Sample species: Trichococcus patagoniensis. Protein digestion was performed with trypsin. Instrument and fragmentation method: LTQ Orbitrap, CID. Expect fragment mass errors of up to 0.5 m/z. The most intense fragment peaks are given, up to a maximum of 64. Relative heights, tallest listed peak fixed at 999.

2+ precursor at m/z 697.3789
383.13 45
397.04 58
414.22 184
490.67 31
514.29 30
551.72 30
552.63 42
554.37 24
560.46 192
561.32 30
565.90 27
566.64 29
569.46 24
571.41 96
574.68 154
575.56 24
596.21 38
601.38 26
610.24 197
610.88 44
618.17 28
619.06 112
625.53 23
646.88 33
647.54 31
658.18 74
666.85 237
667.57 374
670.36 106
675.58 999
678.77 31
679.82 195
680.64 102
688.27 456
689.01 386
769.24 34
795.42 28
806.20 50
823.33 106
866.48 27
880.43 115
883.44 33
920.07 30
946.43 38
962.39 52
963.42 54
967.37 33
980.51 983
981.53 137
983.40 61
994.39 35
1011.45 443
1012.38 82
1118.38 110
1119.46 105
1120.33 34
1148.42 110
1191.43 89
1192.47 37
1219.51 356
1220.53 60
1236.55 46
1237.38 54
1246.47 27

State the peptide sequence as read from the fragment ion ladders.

Precursor m/z 697.3789, charge 2+, neutral mass 1392.743 Da.

We read the y series from the C-terminus, starting from water plus a proton (19.018):
y(n) 383.13: +364.11 = unidentified residues
y(n) 514.29: +131.16 = M
y(n) 571.41: +57.12 = G
y(n) 670.36: +98.95 = V
y(n) 769.24: +98.88 = V
y(n) 883.44: +114.20 = N
y(n) 980.51: +97.07 = P
Last y ion to whole peptide (MH+): 413.24 = unidentified residues

The b series is read from the N-terminus and starts from a proton (1.007):
b(n) 414.22: +413.21 = unidentified residues
b(n) 823.33: +409.11 = unidentified residues
b(n) 880.43: +57.10 = G
b(n) 1011.45: +131.02 = M
b(n) 1148.42: +136.97 = H
b(n) 1219.51: +71.09 = A
Remainder from the last b ion to MH+ minus water: 156.23 = R

From these steps alone: {413.21}PNVVGMHAR.

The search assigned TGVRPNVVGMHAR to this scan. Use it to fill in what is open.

Gap 413.21 -> TGVR (413.239)
Total: 1392.741 Da calculated, 1392.743 Da from the precursor.

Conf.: very strong
Labelled peaks:
383.13 y3+
514.29 y4+
571.41 y5+
670.36 y6+
769.24 y7+
883.44 y8+
980.51 y9+
490.67 y9++
646.88 y12++
414.22 b4+
823.33 b8+
880.43 b9+
1011.45 b10+
1148.42 b11+
574.68 b11++
1219.51 b12+
610.24 b12++
962.39 y9-H2O+
963.42 y9-NH3+
397.04 b4-NH3+
994.39 b10-NH3+
795.42 a8+
688.27 parent-H2O++
981.53 y9+ 13C
1012.38 b10+ 13C
1220.53 b12+ 13C